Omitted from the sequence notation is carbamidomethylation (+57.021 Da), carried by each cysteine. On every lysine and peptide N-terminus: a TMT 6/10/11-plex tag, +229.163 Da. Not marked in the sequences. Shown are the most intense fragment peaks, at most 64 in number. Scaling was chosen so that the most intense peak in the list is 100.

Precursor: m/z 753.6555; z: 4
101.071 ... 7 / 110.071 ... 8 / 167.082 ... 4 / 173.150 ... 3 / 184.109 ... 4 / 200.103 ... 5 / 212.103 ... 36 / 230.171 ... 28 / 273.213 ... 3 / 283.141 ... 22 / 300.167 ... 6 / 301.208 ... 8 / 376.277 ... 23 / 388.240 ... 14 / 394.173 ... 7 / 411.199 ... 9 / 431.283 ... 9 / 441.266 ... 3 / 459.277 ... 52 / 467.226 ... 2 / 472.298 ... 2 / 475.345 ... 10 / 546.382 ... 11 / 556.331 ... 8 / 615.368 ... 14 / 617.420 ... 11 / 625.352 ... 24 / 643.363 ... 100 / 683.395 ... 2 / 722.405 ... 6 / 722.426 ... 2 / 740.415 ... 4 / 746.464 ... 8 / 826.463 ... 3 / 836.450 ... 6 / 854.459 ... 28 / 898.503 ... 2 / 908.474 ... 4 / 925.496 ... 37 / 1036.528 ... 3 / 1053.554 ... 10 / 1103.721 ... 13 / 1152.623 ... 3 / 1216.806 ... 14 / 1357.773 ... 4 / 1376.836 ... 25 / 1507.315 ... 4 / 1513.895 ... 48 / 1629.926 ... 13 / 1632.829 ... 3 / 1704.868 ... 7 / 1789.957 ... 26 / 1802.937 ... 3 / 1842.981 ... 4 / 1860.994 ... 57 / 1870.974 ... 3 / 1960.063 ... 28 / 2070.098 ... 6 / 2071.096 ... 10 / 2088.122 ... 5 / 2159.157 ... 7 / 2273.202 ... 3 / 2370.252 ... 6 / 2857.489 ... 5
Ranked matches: {"ASAPSPNAQVACDHCLKEAAVK": "99%"}
PTMs: only the fixed ones | Intensity explained: 76% | Cleavages seen: 19 of 21 | Organism: Homo sapiens | Precursor neutral mass: 3010.593 Da | Residues the ladder does not order: A11-D13
Ions assigned: 376.277 y1, 475.345 y2, 546.382 y3, 617.420 y4, 746.464 y5, 1103.721 y6, 1216.806 y7, 1376.836 y8, 1513.895 y9, 301.208 b1, 388.240 b2, 459.277 b3, 556.331 b4, 643.363 b5, 740.415 b6, 854.459 b7, 925.496 b8, 1053.554 b9, 1152.623 b10, 1842.981 y12-NH3, 2070.098 y14-NH3, 441.266 b3-H2O, 625.352 b5-H2O, 722.405 b6-H2O, 836.450 b7-H2O, 908.474 b8-NH3, 1036.528 b9-NH3, 273.213 a1, 431.283 a3, 615.368 a5, 826.463 a7, 184.109 int(PN-CO), 200.103 int(AQ), 212.103 int(PN), 283.141 int(PNA), 411.199 int(PNAQ), 467.226 int(PSPNA), 101.071 Imm-Q, 110.071 Imm-H, 230.171 whole tag, 2071.096 y14-NH3 isotope

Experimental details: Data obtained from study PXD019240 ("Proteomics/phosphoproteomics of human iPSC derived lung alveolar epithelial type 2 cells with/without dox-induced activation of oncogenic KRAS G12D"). The sample was taken from Homo sapiens. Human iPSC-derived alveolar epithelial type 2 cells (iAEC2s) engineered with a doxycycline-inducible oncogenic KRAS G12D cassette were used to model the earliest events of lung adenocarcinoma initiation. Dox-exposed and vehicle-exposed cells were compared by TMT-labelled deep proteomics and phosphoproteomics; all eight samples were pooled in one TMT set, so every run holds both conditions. The sample: strain: iPSC line with NKX2-1 GFP and SFTPC tdTomato reporters; material: iPSC-derived alveolar epithelial type 2 cells; genotype: doxycycline-inducible KRAS G12D in AAVS1; extract: whole proteome; tmt mix: doxycycline vs vehicle. Digestion: trypsin. Spectra from Q Exactive HF-X. The software merged each recognised isotope cluster into one peak at charge 1.